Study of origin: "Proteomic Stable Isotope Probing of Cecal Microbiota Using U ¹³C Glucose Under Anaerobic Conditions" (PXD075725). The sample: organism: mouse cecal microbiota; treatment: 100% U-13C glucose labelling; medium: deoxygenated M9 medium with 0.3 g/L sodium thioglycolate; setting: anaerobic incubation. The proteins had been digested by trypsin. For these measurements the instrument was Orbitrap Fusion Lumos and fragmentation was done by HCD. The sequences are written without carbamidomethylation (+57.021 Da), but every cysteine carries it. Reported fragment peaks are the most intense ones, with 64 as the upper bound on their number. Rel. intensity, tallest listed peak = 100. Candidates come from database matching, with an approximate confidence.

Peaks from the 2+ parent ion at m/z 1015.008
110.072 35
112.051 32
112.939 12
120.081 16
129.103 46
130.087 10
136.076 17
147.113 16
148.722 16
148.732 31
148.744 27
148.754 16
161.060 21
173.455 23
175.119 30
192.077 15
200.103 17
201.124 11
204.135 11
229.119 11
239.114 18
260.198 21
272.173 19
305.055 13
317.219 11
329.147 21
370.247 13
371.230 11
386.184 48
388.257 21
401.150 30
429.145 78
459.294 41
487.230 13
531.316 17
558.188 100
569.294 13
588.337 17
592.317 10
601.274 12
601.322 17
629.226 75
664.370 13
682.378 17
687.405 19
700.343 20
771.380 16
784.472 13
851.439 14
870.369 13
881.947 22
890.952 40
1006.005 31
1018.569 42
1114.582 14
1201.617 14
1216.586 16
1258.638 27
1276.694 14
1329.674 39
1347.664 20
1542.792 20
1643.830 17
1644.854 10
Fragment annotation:
m/z 175.119: y1+
m/z 272.173: y2+
m/z 784.472: y7+
m/z 1114.582: y11+
m/z 1201.617: y12+
m/z 1258.638: y13+
m/z 1329.674: y14+
m/z 1542.792: y17+
m/z 1643.830: y18+
m/z 890.952: y19++
m/z 386.184: b3+
m/z 487.230: b4+
m/z 601.274: b6+
m/z 700.343: b7+
m/z 771.380: b8+
m/z 592.317: y12-H2O++
m/z 881.947: y19-H2O++
m/z 1006.005: parent-H2O++
m/z 110.072: Imm-H
m/z 120.081: Imm-F
Top candidate: TFHTGGVAGSGTGDITQGLPR, probability 99%
Chemical formula: C86H137N27O30
Theoretical neutral mass: 2028.0025 Da
Intensity explained: 31%
Bond coverage: 11 of 20
Neutral mass: 2028.001 Da
Order taken from the database: T1-F2, G11-D14, I15-L19